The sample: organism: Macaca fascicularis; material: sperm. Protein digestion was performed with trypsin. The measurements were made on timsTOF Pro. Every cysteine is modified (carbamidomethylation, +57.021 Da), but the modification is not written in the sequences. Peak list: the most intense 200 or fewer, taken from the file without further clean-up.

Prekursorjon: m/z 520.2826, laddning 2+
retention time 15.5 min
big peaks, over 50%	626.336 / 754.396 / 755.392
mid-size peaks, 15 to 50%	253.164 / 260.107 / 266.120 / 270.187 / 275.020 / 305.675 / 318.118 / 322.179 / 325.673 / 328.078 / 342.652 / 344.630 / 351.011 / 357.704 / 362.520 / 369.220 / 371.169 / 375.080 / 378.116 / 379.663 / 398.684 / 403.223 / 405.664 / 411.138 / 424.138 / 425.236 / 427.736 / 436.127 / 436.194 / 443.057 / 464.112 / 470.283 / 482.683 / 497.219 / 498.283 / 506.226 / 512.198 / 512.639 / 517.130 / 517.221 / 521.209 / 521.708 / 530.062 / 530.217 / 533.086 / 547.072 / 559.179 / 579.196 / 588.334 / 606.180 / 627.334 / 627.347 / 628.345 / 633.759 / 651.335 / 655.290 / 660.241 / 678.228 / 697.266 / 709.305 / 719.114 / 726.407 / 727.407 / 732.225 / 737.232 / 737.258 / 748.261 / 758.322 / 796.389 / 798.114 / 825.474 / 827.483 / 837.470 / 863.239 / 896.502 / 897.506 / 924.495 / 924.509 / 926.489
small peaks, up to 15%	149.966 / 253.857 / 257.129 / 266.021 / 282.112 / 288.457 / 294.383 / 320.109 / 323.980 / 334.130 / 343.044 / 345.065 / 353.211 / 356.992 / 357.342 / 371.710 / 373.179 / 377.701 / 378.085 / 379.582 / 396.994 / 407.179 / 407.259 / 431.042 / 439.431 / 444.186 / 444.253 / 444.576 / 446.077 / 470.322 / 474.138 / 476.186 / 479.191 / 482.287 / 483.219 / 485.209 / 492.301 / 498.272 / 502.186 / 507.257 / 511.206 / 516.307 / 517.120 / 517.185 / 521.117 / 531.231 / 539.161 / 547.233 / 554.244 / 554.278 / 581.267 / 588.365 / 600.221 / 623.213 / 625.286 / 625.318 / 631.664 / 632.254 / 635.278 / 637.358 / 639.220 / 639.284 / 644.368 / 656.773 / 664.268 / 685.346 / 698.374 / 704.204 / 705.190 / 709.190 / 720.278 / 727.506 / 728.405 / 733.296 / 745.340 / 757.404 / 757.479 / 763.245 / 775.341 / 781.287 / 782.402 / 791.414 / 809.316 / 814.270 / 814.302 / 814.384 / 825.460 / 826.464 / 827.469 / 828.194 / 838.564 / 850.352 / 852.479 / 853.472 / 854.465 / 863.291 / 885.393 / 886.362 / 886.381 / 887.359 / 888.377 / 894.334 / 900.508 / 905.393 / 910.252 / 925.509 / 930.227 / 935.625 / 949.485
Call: LRPMQQVAP (likely, 75%)
Assignments: [(926.489, "y8"), (270.187, "b2"), (498.283, "b4"), (626.336, "b5"), (754.396, "b6"), (377.701, "b6(2+)"), (853.472, "b7"), (924.509, "b8"), (253.164, "b2-17"), (470.283, "a4"), (726.407, "a6"), (825.474, "a7"), (896.502, "a8"), (627.334, "b5 M+1"), (727.407, "a6 M+1"), (728.405, "a6 M+2"), (925.509, "b8 M+1")]